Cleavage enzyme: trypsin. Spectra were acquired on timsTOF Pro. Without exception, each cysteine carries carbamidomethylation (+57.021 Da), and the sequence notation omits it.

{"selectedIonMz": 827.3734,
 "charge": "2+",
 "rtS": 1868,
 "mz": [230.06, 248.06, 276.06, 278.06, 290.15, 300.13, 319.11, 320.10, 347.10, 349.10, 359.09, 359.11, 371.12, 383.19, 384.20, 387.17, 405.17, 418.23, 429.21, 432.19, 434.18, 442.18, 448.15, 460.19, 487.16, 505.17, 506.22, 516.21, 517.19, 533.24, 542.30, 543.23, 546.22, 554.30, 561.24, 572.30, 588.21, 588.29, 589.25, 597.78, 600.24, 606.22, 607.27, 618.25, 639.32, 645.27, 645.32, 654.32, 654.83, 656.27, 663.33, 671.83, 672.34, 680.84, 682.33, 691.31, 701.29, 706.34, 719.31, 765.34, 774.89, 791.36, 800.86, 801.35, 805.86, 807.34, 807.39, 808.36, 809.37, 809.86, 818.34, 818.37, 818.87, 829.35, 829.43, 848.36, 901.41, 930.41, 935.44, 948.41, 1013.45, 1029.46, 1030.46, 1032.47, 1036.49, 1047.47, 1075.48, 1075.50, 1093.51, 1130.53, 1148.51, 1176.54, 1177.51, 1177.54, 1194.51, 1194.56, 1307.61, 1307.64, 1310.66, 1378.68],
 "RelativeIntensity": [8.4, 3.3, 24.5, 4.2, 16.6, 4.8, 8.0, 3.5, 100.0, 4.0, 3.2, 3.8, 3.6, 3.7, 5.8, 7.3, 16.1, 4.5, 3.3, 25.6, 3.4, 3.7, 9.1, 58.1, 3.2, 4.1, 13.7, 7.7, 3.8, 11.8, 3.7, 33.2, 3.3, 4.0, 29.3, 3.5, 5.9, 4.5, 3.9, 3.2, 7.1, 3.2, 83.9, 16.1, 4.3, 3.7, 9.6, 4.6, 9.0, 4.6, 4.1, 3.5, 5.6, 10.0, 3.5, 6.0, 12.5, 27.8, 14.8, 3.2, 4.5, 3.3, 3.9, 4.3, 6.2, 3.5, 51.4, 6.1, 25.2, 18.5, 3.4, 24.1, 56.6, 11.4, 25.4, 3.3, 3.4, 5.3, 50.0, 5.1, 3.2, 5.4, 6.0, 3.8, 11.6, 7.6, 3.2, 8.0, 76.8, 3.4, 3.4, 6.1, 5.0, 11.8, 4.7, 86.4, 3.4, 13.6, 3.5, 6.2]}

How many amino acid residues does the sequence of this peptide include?
15 residues long.

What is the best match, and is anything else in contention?
CDALTGTQTVTTDDR
Est. probability: 0.99
Alternatives: none found

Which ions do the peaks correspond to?
347.10 -> b3, 1194.56 -> y11, 607.27 -> y5, 1093.51 -> y10, 460.19 -> b4, 807.39 -> y7, 935.44 -> y8, 543.23 -> b5-H2O, 561.24 -> b5, 706.34 -> y6, 432.19 -> a4, 276.06 -> b2, 818.37 -> precursor-H2O(2+), 290.15 -> y2, 618.25 -> b6, 405.17 -> y3, 719.31 -> b7, 506.22 -> y4, 1307.64 -> y12, 701.29 -> b7-H2O, 1177.54 -> y11-NH3, 533.24 -> a5, 1036.49 -> y9, 829.35 -> b8-H2O, 680.84 -> y13-H2O(2+), 645.32 -> y12-H2O(2+), 319.11 -> a3, 1075.50 -> y10-H2O, 1047.47 -> b10, 600.24 -> b6-H2O, 1378.68 -> y13, 1176.54 -> y11-H2O, 1030.46 -> b10-NH3, 691.31 -> a7, 1029.46 -> b10-H2O, 948.41 -> b9, 654.32 -> y12(2+), 442.18 -> b4-H2O, 597.78 -> y11(2+)

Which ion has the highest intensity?
You are looking at b3 at m/z 347.10, which corresponds to the first 3 residues (CDA), charge 1+.

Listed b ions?
b2, b3, b4, b5, b6, b7, b9 and b10.

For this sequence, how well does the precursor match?
theoretical_mz=827.3729; error=+0.6 ppm.

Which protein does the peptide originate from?
Protein transport protein Sec24C (EDS130_LOCUS12456, A0A814DEL1, Adineta ricciae), residues 880 to 894; it is shared, with other genes numbering 7.